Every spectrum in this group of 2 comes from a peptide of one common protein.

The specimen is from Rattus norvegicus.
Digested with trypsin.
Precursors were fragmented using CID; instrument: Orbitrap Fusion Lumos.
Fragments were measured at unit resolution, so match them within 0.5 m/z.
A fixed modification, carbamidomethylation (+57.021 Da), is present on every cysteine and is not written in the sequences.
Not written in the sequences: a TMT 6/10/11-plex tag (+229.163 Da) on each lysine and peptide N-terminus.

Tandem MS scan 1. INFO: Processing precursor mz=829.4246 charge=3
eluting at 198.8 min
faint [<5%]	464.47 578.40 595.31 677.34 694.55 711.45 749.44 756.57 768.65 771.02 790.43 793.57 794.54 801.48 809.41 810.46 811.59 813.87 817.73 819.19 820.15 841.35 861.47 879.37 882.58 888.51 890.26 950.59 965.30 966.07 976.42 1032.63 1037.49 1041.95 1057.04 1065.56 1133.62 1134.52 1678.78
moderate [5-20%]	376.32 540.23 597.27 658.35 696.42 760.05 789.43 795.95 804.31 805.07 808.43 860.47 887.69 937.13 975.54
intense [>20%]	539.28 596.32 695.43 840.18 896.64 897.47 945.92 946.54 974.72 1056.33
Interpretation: IDSLMADGTCQDAAIVGYK - 99%
Fragment matches: y1 (376.32), y2 (539.28), y2 M+1 (540.23), y3-H2O (578.40), y3 (596.32), b4 (658.35), y4 (695.43), y4 M+1 (696.42), b11(2+) (711.45), b5 (789.43), b5 M+1 (790.43), b13(2+) (804.31), y5 (808.43), y5 M+1 (809.41), y13(2+) (813.87), b14(2+) (840.18), b6 (860.47), b6 M+1 (861.47), b15-H2O(2+) (887.69), b15(2+) (896.64), b16-H2O(2+) (937.13), b16(2+) (945.92), y7 (950.59), b17(2+) (974.72), b8 (1032.63), b18(2+) (1056.33), y8 (1065.56), b9 (1133.62), b14 (1678.78)

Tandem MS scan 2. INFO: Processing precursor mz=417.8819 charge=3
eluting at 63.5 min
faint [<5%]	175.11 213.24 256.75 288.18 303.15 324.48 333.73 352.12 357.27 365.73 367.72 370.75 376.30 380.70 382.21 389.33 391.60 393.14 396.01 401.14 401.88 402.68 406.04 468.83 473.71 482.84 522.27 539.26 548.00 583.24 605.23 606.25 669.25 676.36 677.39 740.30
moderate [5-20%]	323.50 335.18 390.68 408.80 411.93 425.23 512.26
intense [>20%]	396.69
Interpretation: YEM(ox)ASHLR - 99%
Fragment matches: y4(2+) (256.75), y2 (288.18), precursor-H2O(3+) (411.93), y3 (425.23), y4 (512.26), b2 (522.27), y5 (583.24), b3 (669.25)

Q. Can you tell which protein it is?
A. Profilin-1 (Pfn1, P62963).

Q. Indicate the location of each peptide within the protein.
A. IDSLMADGTCQDAAIVGYK (8-26), YEMASHLR (129-136).

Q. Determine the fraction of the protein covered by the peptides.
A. Covered residues: 27/140 (19%).